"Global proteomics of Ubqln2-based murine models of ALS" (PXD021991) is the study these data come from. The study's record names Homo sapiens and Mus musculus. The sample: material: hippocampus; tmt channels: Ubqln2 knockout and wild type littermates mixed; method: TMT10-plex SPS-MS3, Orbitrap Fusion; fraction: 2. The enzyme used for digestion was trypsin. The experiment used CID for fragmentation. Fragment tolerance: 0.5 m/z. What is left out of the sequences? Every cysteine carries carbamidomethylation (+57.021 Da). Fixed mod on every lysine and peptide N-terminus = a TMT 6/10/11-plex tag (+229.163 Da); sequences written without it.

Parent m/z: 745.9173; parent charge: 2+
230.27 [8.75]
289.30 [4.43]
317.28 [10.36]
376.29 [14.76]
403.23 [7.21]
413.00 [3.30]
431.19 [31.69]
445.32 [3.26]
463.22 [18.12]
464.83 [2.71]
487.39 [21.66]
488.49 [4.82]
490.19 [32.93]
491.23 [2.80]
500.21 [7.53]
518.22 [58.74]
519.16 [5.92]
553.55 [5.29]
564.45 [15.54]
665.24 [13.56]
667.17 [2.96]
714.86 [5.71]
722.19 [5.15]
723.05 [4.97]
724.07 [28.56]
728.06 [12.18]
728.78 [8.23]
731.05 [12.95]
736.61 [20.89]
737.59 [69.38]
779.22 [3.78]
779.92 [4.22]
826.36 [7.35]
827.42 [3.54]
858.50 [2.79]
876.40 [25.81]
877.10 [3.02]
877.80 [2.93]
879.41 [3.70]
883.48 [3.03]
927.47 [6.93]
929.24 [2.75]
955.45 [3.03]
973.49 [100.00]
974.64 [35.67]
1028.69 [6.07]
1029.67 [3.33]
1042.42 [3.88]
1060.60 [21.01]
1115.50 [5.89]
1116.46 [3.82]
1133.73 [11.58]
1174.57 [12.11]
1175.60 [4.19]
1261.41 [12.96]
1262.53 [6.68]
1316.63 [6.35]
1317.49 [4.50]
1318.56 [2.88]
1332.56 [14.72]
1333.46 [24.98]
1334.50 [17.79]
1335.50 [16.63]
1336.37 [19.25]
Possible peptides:
- SNSPPNTTSK | 99%
Mods: only the fixed ones | Molecular formula: C57[13C]8H109N15[15N]2O22 | Calculated monoisotopic mass: 1489.8142 Da | Precursor error: +3.9 ppm | Bonds covered: 8 of 9 | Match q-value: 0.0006
Fragment assignments:
289.30  a1
317.28  b1
376.29  y1
403.23  a2
431.19  b2
445.32  y2-H2O
463.22  y2
487.39  y7++
490.19  a3
500.21  b3-H2O
518.22  b3
519.16  b3 isotope
564.45  y3
665.24  y4
736.61  prec-H2O++
826.36  b6
827.42  b6 isotope
858.50  y6-H2O
876.40  y6
927.47  b7
955.45  y7-H2O
973.49  y7
974.64  y7 isotope
1042.42  y8-H2O
1060.60  y8
1115.50  b9
1116.46  b9 isotope
1174.57  y9
1175.60  y9 isotope